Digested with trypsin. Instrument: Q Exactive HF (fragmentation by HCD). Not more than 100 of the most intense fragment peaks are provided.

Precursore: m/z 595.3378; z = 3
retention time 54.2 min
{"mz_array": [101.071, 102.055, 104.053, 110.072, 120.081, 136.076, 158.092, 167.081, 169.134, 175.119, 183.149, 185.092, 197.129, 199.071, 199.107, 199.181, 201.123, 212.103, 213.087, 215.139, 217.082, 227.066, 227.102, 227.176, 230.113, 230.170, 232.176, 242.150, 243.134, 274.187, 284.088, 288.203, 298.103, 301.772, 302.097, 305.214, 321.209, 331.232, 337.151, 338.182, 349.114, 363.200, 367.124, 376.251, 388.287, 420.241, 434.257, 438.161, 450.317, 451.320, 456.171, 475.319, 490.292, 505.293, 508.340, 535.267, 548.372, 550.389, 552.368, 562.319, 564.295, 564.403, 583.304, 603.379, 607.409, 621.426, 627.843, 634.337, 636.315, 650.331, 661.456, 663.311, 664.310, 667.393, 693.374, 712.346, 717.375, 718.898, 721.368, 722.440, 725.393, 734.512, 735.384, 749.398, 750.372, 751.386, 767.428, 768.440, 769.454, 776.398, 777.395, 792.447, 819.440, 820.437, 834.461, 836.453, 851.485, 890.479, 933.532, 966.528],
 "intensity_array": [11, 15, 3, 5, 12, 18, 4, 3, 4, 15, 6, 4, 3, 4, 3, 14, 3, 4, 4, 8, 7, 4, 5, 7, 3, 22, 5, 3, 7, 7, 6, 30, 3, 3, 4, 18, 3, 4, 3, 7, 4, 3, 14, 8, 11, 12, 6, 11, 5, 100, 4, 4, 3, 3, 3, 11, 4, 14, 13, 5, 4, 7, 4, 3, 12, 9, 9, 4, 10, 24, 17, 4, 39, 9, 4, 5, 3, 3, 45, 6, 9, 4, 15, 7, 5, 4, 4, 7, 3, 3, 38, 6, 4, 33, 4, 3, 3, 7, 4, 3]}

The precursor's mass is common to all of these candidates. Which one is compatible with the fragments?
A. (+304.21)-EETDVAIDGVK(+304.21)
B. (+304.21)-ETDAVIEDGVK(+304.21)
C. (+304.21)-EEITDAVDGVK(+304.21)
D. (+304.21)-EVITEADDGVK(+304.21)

Option: B; peptide: (+304.21)-ETDAVIEDGVK(+304.21). How many b and y ions does each candidate match? 5 for A, 9 for B, 5 for C and 5 for D.

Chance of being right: 0.99
Annotated peaks: 102.055 imm. E | 284.088 int EDG-H2O | 302.097 int EDG | 305.214 whole tag | 434.257 b1 | 451.320 y1 | 550.389 y2 | 607.409 y3 | 650.331 b3 | 693.374 a4 | 721.368 b4 | 722.440 y4 | 792.447 a5 | 820.437 b5 | 834.461 y5-NH3 | 851.485 y5